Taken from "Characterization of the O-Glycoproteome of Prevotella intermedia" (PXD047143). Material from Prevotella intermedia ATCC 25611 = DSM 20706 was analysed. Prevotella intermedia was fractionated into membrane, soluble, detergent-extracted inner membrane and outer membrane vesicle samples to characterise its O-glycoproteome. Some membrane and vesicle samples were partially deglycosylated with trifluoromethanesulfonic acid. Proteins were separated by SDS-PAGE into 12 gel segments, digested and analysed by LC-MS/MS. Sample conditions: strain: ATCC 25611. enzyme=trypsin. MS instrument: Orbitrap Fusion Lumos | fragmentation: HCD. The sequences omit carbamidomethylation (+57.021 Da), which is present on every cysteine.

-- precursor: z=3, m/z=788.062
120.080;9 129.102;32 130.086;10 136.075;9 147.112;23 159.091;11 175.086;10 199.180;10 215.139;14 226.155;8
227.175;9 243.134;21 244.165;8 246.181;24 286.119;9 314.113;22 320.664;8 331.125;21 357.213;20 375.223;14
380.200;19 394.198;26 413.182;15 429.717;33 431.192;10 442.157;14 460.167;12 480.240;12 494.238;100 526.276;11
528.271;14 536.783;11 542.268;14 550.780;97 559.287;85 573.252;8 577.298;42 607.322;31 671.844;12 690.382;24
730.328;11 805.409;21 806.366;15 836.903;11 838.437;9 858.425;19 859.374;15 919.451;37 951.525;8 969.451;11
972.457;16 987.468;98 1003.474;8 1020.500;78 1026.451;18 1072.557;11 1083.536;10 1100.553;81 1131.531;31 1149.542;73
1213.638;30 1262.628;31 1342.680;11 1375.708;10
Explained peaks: b_8 2+ (494.238), b_8 (987.468), b_9 2+ (550.780), y_4-H2O (559.287), b_9 (1100.553), y_8 (1020.500), y_9 (1149.542), y_4 (577.298), y_7 (919.451), b_7 2+ (429.717), y_1-H2O (129.102), y_10 (1262.628), y_9-H2O (1131.531), b_10 2+ (607.322), b_10 (1213.638), b_6 2+ (394.198), y_2 (246.181), y_5 (690.382), y_1 (147.112), y_6 (805.409), int. EL (243.134), int. TND (331.125), y_3-H2O (357.213), b_7 (858.425), b_9-NH3 2+ (542.268), y_3 (375.223), int. EL-CO (215.139), int. ETND (460.167), b_11 2+ (671.844), imm(W) (159.091), b_4 (526.276), b_8-H2O (969.451), int. PYHNFA (730.328), a_9 (1072.557), b_11 (1342.680), b_14 2+ (836.903), int. LL-CO (199.180), int. DIW(+15.99) (431.192), y_11 (1375.708), y_1-NH3 (130.086), imm(Y) (136.075), imm(F) (120.080), int. LL (227.175), b_5 2+ (320.664), y_8-NH3 (1003.474), b_2 (226.155)
Call: KPYHNFAELLETNDIW(+15.99)EVK
Certainty: 0.90
Close rivals: none in contention
Modified residues: oxidation on W16
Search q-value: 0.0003
Precursor neutral mass: 2361.164 Da